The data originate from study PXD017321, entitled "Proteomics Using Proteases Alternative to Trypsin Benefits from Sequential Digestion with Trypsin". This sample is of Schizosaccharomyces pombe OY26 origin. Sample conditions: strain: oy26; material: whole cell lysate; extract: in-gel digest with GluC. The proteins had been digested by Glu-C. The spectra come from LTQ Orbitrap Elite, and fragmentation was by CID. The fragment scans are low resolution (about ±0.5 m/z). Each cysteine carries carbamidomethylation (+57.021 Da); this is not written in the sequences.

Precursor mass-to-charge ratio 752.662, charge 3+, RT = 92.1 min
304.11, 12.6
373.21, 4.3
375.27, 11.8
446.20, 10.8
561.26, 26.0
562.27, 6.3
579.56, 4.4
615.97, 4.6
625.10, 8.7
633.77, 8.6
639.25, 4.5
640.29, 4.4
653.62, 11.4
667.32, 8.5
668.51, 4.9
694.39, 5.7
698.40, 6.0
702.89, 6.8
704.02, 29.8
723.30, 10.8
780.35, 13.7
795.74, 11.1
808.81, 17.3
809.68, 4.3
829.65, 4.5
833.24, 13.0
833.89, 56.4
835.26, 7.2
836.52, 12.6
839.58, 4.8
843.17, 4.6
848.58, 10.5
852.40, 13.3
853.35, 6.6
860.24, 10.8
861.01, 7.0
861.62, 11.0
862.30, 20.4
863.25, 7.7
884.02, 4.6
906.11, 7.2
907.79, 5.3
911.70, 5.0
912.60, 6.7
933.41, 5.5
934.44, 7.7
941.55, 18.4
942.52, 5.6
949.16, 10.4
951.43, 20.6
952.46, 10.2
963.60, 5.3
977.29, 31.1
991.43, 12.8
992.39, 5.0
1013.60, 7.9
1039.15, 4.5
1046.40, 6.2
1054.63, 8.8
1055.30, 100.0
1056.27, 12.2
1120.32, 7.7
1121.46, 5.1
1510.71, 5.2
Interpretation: VICYMANVGQEEDWDAARE
Confidence: 0.99
Could also be: n/a
Elemental formula: C95H142N26O34S2
Calculated monoisotopic mass: 2254.9623 Da
Matched intensity: 57%
Residues the ladder does not order: V1-C3, Y4-M5, A6-N7, D13-W14
Explained peaks:
304.11	y2
373.21	b3
375.27	y3
446.20	y4
561.26	y5
562.27	y5 M+1
625.10	y10++
633.77	b11++
639.25	a5
653.62	y11++
667.32	b5
702.89	y12++
795.74	y14++
835.26	b7-NH3
848.58	b14++
852.40	b7
853.35	b7 M+1
862.30	y7
863.25	y7 M+1
906.11	b15++
934.44	b8-NH3
941.55	b16++
951.43	b8
952.46	b8 M+1
977.29	b17++
991.43	y8
992.39	y8 M+1
1055.30	b18++
1120.32	y9
1121.46	y9 M+1